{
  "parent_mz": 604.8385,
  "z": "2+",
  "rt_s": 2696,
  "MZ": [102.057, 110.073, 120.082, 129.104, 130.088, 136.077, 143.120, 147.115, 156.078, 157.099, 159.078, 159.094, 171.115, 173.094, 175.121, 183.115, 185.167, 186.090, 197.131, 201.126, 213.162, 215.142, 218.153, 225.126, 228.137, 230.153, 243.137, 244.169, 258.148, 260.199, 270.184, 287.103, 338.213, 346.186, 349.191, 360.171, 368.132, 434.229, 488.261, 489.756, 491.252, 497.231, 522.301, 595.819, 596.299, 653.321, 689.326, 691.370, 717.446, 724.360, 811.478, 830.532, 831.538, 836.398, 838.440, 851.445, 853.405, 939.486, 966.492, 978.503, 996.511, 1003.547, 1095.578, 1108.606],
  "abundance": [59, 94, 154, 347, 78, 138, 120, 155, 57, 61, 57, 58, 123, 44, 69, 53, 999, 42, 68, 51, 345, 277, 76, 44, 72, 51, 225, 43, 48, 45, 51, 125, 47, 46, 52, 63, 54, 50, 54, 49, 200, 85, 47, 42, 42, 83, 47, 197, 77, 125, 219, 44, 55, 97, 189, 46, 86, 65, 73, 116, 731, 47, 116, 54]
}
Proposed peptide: IVGTFSIGSEAK [0.99]
PTMs: none; Elemental formula: C54H89N13O18; Precursor mass error: +14.5 ppm; Backbone bonds with an ion: 9 of 11; Protein match: Ribonuclease R (rnr, A0AB35FX91); Residues: 140-151; Species: Leuconostoc gelidum
Peak labels: 185.167 (a2), 996.511 (y10), 129.104 (y1-H2O), 213.162 (b2), 491.252 (y5), 691.370 (y7), 838.440 (y8), 147.115 (y1), 120.082 (F immonium), 171.115 (internal IG), 143.120 (internal IG-CO), 978.503 (y10-H2O), 1095.578 (y11), 130.088 (y1-NH3), 218.153 (y2), 939.486 (y9), 157.099 (internal VG), 102.057 (E immonium), 159.078 (internal GT), 201.126 (y2-NH3), 270.184 (b3), 434.229 (y4), 489.756 (y10-H2O²⁺), 258.148 (internal VGT), 346.186 (y7²⁺)

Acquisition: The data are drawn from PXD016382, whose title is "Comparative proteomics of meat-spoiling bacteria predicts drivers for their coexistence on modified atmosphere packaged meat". Experimental condition: material: bacterial cells; medium: meat simulation medium; time: exponential growth phase. Proteins were cut into peptides with trypsin. These are HCD spectra acquired on Q Exactive HF-X.